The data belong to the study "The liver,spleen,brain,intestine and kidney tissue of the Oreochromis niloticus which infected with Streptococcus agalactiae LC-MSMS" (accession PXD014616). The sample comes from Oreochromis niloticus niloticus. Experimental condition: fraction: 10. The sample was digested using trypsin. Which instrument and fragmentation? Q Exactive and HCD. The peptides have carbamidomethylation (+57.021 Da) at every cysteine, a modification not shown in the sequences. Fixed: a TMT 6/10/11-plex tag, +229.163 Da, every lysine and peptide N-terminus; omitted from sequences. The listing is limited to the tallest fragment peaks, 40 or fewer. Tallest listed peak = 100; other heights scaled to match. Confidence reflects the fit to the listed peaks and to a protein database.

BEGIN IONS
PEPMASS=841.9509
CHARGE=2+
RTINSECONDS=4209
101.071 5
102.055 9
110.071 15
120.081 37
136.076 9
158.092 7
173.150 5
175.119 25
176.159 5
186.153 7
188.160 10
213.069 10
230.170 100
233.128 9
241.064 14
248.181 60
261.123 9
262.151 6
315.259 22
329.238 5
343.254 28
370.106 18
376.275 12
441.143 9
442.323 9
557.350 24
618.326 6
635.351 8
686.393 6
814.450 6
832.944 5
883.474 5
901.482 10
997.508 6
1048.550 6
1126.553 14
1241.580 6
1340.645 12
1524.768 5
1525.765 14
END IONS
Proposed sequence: IVDEQSFPYLSR
Confidence in the match: very strong, 99%
Alternatives: none
Modifications: only the fixed ones; Elemental formula: C74[13C]4H120N17[15N]O23; Calculated monoisotopic mass: 1681.8878 Da; Intensity explained: 67%; Cleavages seen: 9 of 11; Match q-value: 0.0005; Organism: Oreochromis niloticus; Cleavage: one end was not made by the enzyme; Order not shown by the fragments: P8-L10
Marked peaks: 175.119 [y1], 262.151 [y2], 635.351 [y5], 997.508 [y8], 1126.553 [y9], 1241.580 [y10], 1340.645 [y11], 343.254 [b1], 442.323 [b2], 557.350 [b3], 686.393 [b4], 814.450 [b5], 901.482 [b6], 1048.550 [b7], 158.092 [y1-NH3], 618.326 [y5-NH3], 883.474 [b6-H2O], 315.259 [a1], 832.944 [parent-H2O^2], 233.128 [internal PY-CO], 261.123 [internal PY], 101.071 [immonium Q], 102.055 [immonium E], 120.081 [immonium F], 136.076 [immonium Y], 230.170 [intact tag]